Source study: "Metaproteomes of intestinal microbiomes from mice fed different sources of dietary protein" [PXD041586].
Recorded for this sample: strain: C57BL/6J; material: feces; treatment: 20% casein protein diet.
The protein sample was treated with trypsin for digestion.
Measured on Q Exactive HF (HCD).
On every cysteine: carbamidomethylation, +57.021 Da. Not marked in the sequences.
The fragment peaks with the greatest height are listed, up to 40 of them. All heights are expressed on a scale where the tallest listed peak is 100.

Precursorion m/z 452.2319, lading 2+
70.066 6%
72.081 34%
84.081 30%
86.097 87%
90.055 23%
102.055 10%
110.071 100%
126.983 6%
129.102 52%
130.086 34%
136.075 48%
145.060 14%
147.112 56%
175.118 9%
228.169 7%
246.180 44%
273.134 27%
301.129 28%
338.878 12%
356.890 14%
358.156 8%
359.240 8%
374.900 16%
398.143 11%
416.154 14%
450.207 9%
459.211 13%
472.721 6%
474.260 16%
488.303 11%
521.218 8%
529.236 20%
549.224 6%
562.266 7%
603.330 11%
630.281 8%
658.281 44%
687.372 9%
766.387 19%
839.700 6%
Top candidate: HYDLEVK (99%)
PTMs: none | Molecular formula: C41H62N10O13 | Calculated monoisotopic mass: 902.4498 Da | Precursor error: -0.6 ppm | Matched intensity: 80% | Observed mass: 902.449 Da | Specificity: one end was not made by the enzyme | Order taken from the database: none
Interpreted peaks: V immonium 72.081, K-NH3 immonium 84.081, L/I immonium 86.097, E immonium 102.055, H immonium 110.071, y1-H2O 129.102, y1-NH3 130.086, Y immonium 136.075, y1 147.112, y2-H2O 228.169, y2 246.180, a2 273.134, b2 301.129, int DLE 358.156, b3-H2O 398.143, b3 416.154, y4 488.303, int YDLE 521.218, b4 529.236, y5 603.330, a5 630.281, b5 658.281, y6 766.387